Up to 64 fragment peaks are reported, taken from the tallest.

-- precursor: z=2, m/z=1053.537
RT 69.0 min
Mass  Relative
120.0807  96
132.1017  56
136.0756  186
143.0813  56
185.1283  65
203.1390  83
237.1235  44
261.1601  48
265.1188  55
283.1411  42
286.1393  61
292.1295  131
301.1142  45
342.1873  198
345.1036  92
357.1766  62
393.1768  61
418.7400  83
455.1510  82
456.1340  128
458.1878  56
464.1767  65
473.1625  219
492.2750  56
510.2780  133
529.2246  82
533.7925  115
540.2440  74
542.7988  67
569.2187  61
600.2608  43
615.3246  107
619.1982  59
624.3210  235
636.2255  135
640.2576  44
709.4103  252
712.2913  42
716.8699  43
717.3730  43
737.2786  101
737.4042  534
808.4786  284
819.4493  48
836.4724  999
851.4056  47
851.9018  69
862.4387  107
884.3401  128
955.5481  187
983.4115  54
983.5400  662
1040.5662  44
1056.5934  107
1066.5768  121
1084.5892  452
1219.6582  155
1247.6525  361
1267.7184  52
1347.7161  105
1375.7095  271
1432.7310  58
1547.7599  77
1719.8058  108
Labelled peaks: 132.1017 y(1); 203.1390 y(2); 342.1873 b(3); 510.2780 b(5); 624.3210 b(6); 737.4042 b(7); 836.4724 b(8); 983.5400 b(9); 1084.5892 b(10); 542.7988 b(10)²⁺; 1247.6525 b(11); 1375.7095 b(12); 1432.7310 b(13); 716.8699 b(13)²⁺; 1547.7599 b(14); 1719.8058 b(16); 185.1283 y(2)-H2O; 819.4493 b(8)-NH3; 1066.5768 b(10)-H2O; 533.7925 b(10)-H2O²⁺; 615.3246 b(11)-H2O²⁺; 851.4056 b(16)-H2O²⁺; 851.9018 b(16)-NH3²⁺; 709.4103 a(7); 808.4786 a(8); 955.5481 a(9); 1056.5934 a(10); 1219.6582 a(11); 1347.7161 a(12); 143.0813 internal-AA; 237.1235 internal-TY-CO; 265.1188 internal-TY; 283.1411 internal-ANP; 286.1393 internal-GDL; 292.1295 internal-YQ; 301.1142 internal-QGD; 345.1036 internal-GDGD; 357.1766 internal-GDLA; 393.1768 internal-TYQ; 464.1767 internal-YQGD; 540.2440 internal-FTYQ; 120.0807 immonium F; 136.0756 immonium Y; 717.3730 b(13)²⁺ M+1
Top candidate: RANPANIVFTYQGDGDLAAI (0.99)
Formula: C93H144N26O30; Calculated monoisotopic mass: 2105.0542 Da; Intensity explained: 81%; From protein: 2-oxoglutarate oxidoreductase (GQ588_09200, A0A857DIN1); Residues: 81-100; Stretches of unproven order: R1-N3, P4-A5, G15-D16, L17-A18

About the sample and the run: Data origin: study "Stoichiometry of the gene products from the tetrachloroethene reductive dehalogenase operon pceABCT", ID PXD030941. In terms of species, the sample is from Dehalobacter restrictus. enzyme=trypsin. Setup: Orbitrap Exploris 480, HCD.